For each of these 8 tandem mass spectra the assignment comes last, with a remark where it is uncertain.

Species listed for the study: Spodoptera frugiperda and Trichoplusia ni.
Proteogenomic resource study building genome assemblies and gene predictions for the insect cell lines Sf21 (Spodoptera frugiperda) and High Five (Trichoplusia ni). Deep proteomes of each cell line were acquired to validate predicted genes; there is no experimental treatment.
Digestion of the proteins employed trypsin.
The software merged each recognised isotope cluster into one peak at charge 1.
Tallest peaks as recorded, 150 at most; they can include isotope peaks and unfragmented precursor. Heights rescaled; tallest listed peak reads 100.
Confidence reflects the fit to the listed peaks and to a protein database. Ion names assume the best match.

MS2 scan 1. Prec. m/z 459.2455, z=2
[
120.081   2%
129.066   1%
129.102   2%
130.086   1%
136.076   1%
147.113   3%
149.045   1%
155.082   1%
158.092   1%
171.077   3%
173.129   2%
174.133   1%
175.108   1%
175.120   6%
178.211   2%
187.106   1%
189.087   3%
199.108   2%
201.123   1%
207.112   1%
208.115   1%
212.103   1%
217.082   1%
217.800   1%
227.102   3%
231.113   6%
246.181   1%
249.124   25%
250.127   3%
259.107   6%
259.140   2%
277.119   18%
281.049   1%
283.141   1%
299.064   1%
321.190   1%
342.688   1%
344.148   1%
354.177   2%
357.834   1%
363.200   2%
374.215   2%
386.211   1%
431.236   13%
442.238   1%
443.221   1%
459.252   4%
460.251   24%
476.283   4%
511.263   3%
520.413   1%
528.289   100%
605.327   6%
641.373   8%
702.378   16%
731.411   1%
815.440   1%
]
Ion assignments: 528.289 y6 | 249.124 a2 | 277.119 b2 | 431.236 y5 | 641.373 y7 | 175.120 y1 | 259.107 b2-H2O | 511.263 y6-NH3 | 250.127 a2 13C | 120.081 Imm-F | 374.215 y4 | 354.177 internal-PGGAA | 283.141 internal-PGGA | 155.082 internal-PG | 158.092 y1-NH3 | 212.103 internal-PGG | 321.190 y7++ | 386.211 y8-NH3++ | 129.066 internal-GA
Proposed sequence: EFLPGGAAR
Confidence: probable, 95%

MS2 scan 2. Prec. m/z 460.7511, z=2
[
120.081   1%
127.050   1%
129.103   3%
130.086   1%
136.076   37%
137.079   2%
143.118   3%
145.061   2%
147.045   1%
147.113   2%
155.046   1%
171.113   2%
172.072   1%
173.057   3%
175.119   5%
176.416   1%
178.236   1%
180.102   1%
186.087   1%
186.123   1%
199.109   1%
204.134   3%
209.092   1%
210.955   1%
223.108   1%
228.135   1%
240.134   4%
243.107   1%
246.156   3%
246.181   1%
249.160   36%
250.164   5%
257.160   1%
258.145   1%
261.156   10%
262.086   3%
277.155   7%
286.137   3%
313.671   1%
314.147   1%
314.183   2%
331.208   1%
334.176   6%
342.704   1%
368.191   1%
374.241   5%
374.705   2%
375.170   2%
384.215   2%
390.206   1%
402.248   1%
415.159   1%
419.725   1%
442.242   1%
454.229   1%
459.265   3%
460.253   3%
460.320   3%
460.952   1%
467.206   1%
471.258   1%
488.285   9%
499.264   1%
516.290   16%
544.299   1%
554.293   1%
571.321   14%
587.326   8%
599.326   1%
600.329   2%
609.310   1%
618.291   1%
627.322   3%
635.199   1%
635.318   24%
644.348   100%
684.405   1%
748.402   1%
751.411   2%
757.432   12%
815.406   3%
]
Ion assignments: 644.348 y8 | 136.076 Imm-Y | 249.160 a2 | 516.290 y6 | 757.432 y9 | 587.326 y7 | 277.155 b2 | 334.176 b3 | 175.119 y1 | 250.164 a2 13C | 143.118 internal-LG-CO | 627.322 y8-NH3 | 137.079 Imm-Y 13C | 171.113 internal-LG | 314.183 y3-NH3 | 257.160 y2-NH3 | 331.208 y3 | 442.242 y5-NH3 | 499.264 y6-NH3 | 402.248 y4 | 228.135 internal-AGV | 243.107 internal-GAGG | 186.087 internal-GAG
Proposed sequence: YLGAGGAGVR
Confidence: probable, 90%

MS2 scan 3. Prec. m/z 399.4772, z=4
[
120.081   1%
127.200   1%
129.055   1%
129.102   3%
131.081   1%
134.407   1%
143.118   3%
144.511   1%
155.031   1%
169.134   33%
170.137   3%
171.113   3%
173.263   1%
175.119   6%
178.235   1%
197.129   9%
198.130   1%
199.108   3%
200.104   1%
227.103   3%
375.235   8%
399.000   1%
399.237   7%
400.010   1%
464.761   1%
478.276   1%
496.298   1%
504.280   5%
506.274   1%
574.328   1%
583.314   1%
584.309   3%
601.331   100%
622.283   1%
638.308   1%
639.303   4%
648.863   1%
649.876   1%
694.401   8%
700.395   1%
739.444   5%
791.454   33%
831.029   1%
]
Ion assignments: 791.454 y7 | 694.401 y6 | 175.119 y1 | 143.118 a2 | 171.113 b2 | 648.863 y12++ | 506.274 y9-H2O++ | 464.761 y8++ | 496.298 y4
Proposed sequence: VAQPVATHPPTHALR
Confidence: probable, 85%

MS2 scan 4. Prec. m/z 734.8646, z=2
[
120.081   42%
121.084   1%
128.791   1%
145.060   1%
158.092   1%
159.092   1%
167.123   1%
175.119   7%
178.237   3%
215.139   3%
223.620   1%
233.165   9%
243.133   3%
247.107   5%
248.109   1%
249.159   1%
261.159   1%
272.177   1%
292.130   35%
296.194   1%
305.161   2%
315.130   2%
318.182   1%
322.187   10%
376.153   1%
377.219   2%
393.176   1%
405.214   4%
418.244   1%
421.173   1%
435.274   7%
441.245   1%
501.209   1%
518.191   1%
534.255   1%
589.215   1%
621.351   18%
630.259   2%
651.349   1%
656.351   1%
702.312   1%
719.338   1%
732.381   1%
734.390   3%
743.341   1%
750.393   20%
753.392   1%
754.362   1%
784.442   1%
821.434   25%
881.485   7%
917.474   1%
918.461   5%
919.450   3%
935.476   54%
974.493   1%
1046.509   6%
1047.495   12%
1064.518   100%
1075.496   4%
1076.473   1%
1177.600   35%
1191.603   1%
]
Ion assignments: no assignments
Proposed sequence: none found

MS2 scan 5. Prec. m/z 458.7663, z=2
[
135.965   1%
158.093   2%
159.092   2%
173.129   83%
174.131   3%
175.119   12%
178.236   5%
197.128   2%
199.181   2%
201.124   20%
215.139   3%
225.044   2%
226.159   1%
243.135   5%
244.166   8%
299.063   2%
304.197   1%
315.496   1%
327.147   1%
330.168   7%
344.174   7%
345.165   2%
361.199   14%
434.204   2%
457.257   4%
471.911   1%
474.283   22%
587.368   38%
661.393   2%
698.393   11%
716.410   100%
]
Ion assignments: 716.410 y5 | 173.129 a2 | 587.368 y4 | 474.283 y3 | 201.124 b2 | 361.199 y2 | 175.119 y1 | 698.393 y5-H2O | 344.174 y2-NH3 | 330.168 b3 | 243.135 internal-LE | 215.139 internal-LE-CO | 174.131 a2 13C | 159.092 Imm-W | 158.093 y1-NH3
Proposed sequence: SLELLWR
Confidence: probable, 85%

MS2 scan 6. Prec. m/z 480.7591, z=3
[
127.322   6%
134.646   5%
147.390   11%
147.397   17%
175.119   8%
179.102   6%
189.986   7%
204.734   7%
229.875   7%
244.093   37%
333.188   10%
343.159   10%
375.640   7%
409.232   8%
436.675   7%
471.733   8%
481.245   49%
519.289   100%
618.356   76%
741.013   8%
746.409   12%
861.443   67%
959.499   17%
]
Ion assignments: no assignments
Proposed sequence: unknown

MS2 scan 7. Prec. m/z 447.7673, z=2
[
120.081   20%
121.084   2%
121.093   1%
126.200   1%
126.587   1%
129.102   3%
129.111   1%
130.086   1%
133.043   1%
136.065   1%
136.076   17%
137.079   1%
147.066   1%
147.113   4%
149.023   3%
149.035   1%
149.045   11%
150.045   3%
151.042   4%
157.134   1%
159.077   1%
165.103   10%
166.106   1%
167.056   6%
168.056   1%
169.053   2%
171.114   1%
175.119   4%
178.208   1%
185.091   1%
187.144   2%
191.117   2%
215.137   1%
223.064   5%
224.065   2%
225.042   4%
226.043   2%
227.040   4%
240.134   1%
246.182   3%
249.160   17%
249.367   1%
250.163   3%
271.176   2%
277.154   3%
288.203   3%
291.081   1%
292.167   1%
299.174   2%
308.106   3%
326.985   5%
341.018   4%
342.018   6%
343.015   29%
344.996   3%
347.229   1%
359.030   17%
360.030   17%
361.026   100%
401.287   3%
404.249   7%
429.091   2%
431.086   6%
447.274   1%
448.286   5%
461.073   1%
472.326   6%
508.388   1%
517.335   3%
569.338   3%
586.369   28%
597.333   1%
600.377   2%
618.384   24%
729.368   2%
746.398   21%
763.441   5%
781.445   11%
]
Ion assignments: 618.384 y6 | 136.076 Imm-Y | 249.160 a2 | 781.445 y7 | 404.249 y4 | 763.441 y7-H2O | 147.113 y1 | 246.182 y2 | 517.335 y5 | 129.102 y1-H2O | 277.154 b2 | 250.163 a2 13C | 600.377 y6-H2O | 130.086 y1-NH3 | 347.229 y3 | 137.079 Imm-Y 13C
Proposed sequence: LYTIGTVK
Confidence: confident, 99%

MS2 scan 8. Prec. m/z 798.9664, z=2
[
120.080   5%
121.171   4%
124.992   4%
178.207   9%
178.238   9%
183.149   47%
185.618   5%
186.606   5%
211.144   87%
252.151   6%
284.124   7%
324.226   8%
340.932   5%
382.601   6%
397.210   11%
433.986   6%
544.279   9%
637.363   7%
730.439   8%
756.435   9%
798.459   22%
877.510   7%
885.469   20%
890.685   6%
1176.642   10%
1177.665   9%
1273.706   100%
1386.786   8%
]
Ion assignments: no assignments
Proposed sequence: not identified